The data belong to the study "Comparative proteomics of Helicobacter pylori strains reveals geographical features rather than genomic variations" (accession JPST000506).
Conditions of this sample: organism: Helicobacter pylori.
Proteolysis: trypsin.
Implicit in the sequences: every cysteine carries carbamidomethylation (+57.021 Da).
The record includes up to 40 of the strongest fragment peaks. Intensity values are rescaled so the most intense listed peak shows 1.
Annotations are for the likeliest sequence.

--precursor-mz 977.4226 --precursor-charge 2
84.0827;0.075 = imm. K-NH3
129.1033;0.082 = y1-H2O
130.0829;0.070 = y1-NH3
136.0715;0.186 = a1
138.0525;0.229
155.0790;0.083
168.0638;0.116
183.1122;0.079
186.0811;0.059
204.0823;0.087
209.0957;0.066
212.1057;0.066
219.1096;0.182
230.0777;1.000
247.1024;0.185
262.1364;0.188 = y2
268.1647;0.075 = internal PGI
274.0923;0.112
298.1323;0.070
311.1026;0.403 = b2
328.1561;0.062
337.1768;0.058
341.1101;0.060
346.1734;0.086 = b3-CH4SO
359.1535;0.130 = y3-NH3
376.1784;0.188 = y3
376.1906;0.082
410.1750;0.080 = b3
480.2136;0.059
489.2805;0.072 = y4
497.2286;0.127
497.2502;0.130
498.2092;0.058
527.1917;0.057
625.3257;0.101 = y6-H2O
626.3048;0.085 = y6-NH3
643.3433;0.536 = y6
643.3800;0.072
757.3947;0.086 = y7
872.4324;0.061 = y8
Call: YM[Oxidation]VENNWEDNPGINDK 0.99
Calculated monoisotopic mass: 1952.8211 Da
Precursor mass error: +4.9 ppm
Bonds covered: 8 of 15
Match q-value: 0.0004
Residues the ladder does not order: Y1-M2, E4-E8, P11-G12, D15-K16